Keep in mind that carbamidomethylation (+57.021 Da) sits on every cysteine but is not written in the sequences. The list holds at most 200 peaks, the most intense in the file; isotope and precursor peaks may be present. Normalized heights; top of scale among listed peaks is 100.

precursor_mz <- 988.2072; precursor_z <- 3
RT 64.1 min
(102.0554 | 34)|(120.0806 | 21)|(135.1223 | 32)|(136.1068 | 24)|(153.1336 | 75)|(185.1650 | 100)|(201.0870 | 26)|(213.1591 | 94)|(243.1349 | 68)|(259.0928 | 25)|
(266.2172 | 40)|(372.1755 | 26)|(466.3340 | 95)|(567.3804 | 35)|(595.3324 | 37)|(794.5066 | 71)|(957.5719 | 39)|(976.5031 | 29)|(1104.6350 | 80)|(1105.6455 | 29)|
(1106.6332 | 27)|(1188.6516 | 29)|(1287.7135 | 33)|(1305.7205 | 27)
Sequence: LVINK(+6)DLAEEGVLEEAEFYNITSLIK(+6)
ID confidence: fairly high
Modifications: a heavy SILAC label on K5 and a heavy SILAC label on K26
Formula: C122[13C]12H216N30O44
Precursor error: +0.3 ppm
Explained intensity: 89%
Precursor neutral mass: 2961.600 Da
Ions assigned:
mz,ion
102.0554,immonium E
120.0806,immonium F
135.1223,y1-H2O
136.1068,y1-NH3
153.1336,y1
185.1650,a2
201.0870,int AE
213.1591,b2
243.1349,int LE
259.0928,int EE
266.2172,y2
372.1755,int LEE
466.3340,y4
567.3804,y5
794.5066,y7
957.5719,y8
1104.6350,y9
1105.6455,y9 M+1
1188.6516,b11
1287.7135,b12

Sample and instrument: The sample was taken from Mus musculus. The sample: material: embryonic stem cells; silac mix: Tet1 FLAG IP (light) vs empty vector IP (heavy). Protease used: trypsin. MS instrument: LTQ Orbitrap Velos | fragmentation: HCD.